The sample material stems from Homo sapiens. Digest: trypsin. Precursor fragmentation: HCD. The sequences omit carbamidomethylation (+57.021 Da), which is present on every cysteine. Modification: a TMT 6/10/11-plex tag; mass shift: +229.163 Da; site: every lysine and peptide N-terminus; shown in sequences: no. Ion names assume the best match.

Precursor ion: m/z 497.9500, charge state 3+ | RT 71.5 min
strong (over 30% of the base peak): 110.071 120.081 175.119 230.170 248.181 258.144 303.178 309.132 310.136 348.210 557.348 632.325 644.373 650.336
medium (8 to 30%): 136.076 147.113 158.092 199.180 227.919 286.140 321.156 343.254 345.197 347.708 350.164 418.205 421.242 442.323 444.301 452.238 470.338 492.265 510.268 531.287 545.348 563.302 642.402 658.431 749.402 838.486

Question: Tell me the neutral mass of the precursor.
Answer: Mass (neutral) 1490.828 Da, computed as (m/z − 1.00728) × 3.

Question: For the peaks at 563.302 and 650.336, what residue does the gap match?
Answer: Here the gap is 87.034, a match for serine (S) with its residue mass of 87.032.

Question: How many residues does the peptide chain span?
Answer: Number of residues: 11.

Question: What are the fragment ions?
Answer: 175.119 y1 +R, 303.178 y2 +Q, 418.205 y3 +D, 531.287 y4 +L, 644.373 y5 +L, 345.197 b1 +D, 492.265 b2 +F, 563.302 b3 +A, 650.336 b4 +S, 749.402 b5 +V, 158.092 y1-NH3, 632.325 b4-H2O, 258.144 int ASV, 120.081 immonium F, 230.170 intact tag

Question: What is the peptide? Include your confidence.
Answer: DFASVVLLDQR
Chance of being right: 0.99

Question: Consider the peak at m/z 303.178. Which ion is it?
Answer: The ion y2 accounts for m/z 303.178: the last 2 residues (QR), charge 1+.

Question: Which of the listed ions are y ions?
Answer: y1, y2, y3, y4 and y5.

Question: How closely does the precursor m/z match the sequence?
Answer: theoretical_mz=497.9505; error=-0.9 ppm.